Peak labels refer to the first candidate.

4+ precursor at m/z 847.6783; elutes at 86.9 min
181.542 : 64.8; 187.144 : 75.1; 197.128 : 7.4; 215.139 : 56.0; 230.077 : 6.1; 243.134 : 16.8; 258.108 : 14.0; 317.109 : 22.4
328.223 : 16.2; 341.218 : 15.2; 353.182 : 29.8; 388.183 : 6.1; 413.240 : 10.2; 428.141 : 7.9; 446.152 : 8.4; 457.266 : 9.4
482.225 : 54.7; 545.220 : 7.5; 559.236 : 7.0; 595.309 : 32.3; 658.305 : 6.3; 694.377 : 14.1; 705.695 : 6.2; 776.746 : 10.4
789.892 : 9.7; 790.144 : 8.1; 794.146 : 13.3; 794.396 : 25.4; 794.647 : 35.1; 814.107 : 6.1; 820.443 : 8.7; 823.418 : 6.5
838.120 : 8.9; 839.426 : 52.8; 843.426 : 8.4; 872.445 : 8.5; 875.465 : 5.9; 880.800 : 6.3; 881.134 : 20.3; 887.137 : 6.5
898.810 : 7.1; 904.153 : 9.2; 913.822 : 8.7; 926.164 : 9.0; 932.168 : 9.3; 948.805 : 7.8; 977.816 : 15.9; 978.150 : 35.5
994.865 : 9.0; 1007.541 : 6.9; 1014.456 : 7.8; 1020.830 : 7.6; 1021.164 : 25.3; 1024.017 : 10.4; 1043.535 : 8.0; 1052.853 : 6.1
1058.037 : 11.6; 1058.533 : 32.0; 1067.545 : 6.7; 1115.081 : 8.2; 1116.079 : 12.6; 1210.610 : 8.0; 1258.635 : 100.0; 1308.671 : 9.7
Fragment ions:
m/z 820.44: y6
m/z 1024.02: y16 2+
m/z 1116.08: y18 2+ +LA
m/z 1258.64: y21 2+ +PGM
m/z 839.43: y21 3+
m/z 948.81: y24 3+ +NDV
m/z 977.82: y25 3+ +S
m/z 1020.83: y26 3+ +E
m/z 1058.53: y27 3+ +L
m/z 794.15: y27 4+
m/z 215.14: b2 +TI
m/z 328.22: b3 +L
m/z 457.27: b4 +E
m/z 197.13: b2-H2O
m/z 1210.61: b22-NH3 2+
m/z 187.14: a2
m/z 843.43: prec-NH3 4+
m/z 317.11: int. SND
m/z 446.15: int. ESND
m/z 794.40: y27 4+ isotope
m/z 794.65: y27 4+ 2nd isotope
m/z 978.15: y25 3+ isotope
m/z 1021.16: y26 3+ isotope
Sequence: TILESNDVPGMLAYSLKLC[+57.0215]MSLMQNKQFR [90%]
Modifications: carbamidomethylation on C19 | Calculated monoisotopic mass: 3386.6859 Da | Error: -0.5 ppm | Bond coverage: 8 of 28 | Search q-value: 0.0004 | Species: Homo sapiens | Precursor neutral mass: 3386.684 Da | Order taken from the database: T1-I2, N6-V8, P9-M11, L12-A13, Y14-M23, Q24-R29

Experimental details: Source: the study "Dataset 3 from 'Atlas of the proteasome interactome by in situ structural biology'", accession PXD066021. The specimen is from Homo sapiens. Sample details: strain: HCT116; material: cells; genotype: RPN11 biotin-TEV tagged knock-in; treatment: in situ SDA UV crosslinking. Enzyme used for proteolysis: trypsin. What were the spectra measured on? Orbitrap Eclipse.